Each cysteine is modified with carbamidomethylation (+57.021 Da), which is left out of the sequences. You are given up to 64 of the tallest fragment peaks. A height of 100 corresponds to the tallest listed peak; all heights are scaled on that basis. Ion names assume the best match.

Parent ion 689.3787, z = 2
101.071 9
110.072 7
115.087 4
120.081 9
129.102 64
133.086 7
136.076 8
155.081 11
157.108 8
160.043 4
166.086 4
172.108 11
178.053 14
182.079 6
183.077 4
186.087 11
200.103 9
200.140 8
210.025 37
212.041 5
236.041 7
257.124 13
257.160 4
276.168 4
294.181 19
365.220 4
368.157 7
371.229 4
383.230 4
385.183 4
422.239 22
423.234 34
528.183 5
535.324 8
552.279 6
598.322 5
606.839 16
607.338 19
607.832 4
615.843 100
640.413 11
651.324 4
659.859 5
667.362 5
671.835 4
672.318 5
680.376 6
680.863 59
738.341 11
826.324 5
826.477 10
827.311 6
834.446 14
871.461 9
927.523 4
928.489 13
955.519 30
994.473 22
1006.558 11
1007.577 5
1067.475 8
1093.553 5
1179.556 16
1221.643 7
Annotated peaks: {"immonium F": 120.081, "y1+": 166.086, "y3+": 423.234, "y4+": 552.279, "b10-NH3++": 598.322, "b10++": 606.839, "b10++ 13C": 607.338, "b5+": 640.413, "p-H2O++": 680.376, "p-NH3++": 680.863, "y6+": 738.341, "b7+": 826.477, "a8+": 927.523, "b8+": 955.519, "y9+": 1093.553, "y10+": 1221.643}
Ranked matches:
- RKLLEGEETRF: 0.99
Matched intensity: 30%
Bonds covered: 6 of 10
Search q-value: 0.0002
Neutral mass: 1376.743 Da

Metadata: Source species: Homo sapiens. Protease used: chymotrypsin. MS2 spectra: HCD, acquired on Q Exactive Plus.